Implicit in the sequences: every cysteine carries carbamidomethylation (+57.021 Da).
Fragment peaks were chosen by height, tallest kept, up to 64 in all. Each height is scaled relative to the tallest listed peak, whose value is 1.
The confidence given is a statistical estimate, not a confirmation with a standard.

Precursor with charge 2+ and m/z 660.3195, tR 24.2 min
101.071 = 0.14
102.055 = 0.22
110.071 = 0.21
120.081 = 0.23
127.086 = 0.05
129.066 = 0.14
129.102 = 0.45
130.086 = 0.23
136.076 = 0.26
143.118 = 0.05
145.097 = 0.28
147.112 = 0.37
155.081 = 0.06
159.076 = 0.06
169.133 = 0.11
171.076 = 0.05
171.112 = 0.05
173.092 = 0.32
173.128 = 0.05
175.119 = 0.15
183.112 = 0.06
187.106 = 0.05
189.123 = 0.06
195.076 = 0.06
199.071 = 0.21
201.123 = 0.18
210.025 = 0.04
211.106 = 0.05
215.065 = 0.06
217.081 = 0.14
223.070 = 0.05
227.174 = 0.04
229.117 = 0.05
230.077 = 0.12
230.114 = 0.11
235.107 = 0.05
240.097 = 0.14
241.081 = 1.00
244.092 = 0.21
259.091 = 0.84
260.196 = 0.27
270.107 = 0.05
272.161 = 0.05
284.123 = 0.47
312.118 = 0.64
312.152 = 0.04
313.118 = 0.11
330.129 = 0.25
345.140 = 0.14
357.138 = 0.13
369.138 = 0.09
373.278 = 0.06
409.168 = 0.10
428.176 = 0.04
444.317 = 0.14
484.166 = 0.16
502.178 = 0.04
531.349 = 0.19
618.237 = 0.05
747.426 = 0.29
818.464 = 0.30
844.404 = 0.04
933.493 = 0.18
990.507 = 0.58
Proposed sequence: (ac)-DTAGDASESALLK (confident)
Error: -0.6 ppm; Share of listed intensity explained: 72%; Protein: Sodium/potassium-transporting ATPase subunit alpha-2 (ATP1A2, P50993); Location: 444-456; Organism: Homo sapiens; Precursor neutral mass: 1318.624 Da
Explained peaks: 241.081 is b2-H2O | 259.091 is b2 | 312.118 is b3-H2O | 990.507 is y10 | 129.102 is y1-H2O | 147.112 is y1 | 173.092 is int. TA | 818.464 is y8 | 747.426 is y7 | 145.097 is int. TA-CO | 260.196 is y2 | 330.129 is b3 | 130.086 is y1-NH3 | 102.055 is imm. E | 199.071 is int. SE-H2O | 244.092 is int. AGD | 531.349 is y5 | 933.493 is y9 | 484.166 is b5-H2O | 101.071 is int. AG-CO | 217.081 is int. SE | 345.140 is int. TAGD | 444.317 is y4 | 129.066 is int. AG | 230.114 is int. TAG | 369.138 is b4-H2O | 373.278 is y3 | 155.081 is int. TA-H2O | 159.076 is int. AS | 272.161 is int. SAL | 227.174 is int. LL | 502.178 is b5

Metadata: Species: Homo sapiens. Sample conditions: run type: fraction series; material: post-mortem brain tissue; clinical group: dementia; fraction: ERLIC fraction 18. Digestion of the proteins employed trypsin. Method used for fragmentation: HCD.